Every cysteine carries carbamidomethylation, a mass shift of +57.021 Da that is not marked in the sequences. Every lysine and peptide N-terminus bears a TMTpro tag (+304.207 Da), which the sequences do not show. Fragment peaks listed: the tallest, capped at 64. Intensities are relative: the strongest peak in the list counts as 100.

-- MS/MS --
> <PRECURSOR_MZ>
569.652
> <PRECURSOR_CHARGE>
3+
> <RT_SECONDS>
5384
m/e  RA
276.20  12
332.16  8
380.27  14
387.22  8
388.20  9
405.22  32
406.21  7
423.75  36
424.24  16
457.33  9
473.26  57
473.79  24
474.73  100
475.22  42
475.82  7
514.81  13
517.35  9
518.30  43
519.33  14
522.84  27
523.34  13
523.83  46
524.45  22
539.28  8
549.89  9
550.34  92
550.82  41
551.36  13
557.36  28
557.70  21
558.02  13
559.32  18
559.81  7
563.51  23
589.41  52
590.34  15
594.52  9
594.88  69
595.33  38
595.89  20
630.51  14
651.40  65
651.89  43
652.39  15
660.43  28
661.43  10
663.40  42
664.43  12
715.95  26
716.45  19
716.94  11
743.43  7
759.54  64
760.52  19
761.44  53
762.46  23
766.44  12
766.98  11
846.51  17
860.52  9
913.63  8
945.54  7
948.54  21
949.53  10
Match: NIDQAVTAALETR isolated at M+1 (90%); alternatively VIIEPGMPLYDR (5%)
The fragments do not clearly separate these candidates.
Formula: C66[13C]7H125N19[15N]2O25; Calculated monoisotopic mass: 1704.9331 Da; Cleavages seen: 8 of 12; Precursor neutral mass: 1705.934 Da (M+1 peak)
Ions assigned, assuming the first:
- y2+, 276.20
- y3-H2O+, 387.22
- y3-NH3+ or b4++, 388.20
- y3+, 405.22
- y3+ iso1, 406.21
- b6++, 473.26
- b7-H2O++, 514.81
- y4+, 518.30
- y4+ iso1, 519.33
- b7++, 523.83
- b8-H2O++, 550.34
- b8++, 559.32
- parent-H2O+++, 563.51
- y5+, 589.41
- y5+ iso1, 590.34
- b9++, 594.88
- b10++, 651.40
- y6+, 660.43
- y6+ iso1, 661.43
- b11++, 715.95
- y7-H2O+, 743.43
- y7+, 761.44
- y7+ iso1, 762.46
- b12++, 766.44
- b5+, 846.51
- y8+, 860.52
- b6+, 945.54

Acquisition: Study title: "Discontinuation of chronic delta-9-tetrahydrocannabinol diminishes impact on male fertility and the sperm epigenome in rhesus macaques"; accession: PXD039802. Derived from Macaca mulatta. Recorded for this sample: run type: fraction series; material: seminal fluid; mixed conditions: pre-THC, moderate THC, heavy THC and post-discontinuation samples plus pooled reference. Digestion: trypsin. Spectrometer: Orbitrap Fusion. Fragments were measured at unit resolution, so match them within 0.5 m/z.